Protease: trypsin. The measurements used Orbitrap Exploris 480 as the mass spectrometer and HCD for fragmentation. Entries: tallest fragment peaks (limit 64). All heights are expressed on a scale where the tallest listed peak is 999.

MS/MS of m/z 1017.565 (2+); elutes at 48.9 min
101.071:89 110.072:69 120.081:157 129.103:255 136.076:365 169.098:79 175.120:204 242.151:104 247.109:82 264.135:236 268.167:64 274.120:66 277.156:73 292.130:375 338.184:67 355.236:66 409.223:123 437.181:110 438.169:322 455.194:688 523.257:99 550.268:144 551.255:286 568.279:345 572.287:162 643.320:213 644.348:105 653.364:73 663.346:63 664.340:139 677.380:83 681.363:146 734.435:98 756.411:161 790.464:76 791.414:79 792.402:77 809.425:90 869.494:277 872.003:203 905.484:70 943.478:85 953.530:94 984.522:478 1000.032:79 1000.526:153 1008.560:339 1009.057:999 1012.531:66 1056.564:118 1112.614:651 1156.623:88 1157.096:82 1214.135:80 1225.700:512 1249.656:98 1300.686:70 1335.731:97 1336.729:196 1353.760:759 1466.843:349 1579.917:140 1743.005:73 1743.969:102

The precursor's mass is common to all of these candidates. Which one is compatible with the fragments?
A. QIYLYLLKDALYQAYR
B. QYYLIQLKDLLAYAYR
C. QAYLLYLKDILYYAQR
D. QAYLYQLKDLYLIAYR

QYYLIQLKDLLAYAYR, candidate B. Tally of matched b and y ions: 8 for A, 23 for B, 2 for C and 5 for D.

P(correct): 99%
Marked peaks:
101.071 → a1+
136.076 → immonium Y
175.120 → y1+
242.151 → int IQ
264.135 → a2+
274.120 → b2-H2O+
277.156 → int YL
292.130 → b2+
338.184 → y2+
355.236 → int LIQ
409.223 → y3+
437.181 → b3-H2O+
438.169 → b3-NH3+
455.194 → b3+
550.268 → b4-H2O+
551.255 → b4-NH3+
568.279 → b4+
572.287 → y4+
643.320 → y5+
663.346 → b5-H2O+
664.340 → b5-NH3+
677.380 → y11++
681.363 → b5+
756.411 → y6+
790.464 → y13++
791.414 → b6-H2O+
792.402 → b6-NH3+
809.425 → b6+
869.494 → y7+
872.003 → y14++
905.484 → b7-NH3+
953.530 → y15++
984.522 → y8+
1008.560 → p-H2O++
1009.057 → p-NH3++
1112.614 → y9+
1225.700 → y10+
1336.729 → y11-NH3+
1353.760 → y11+
1466.843 → y12+
1579.917 → y13+
1743.005 → y14+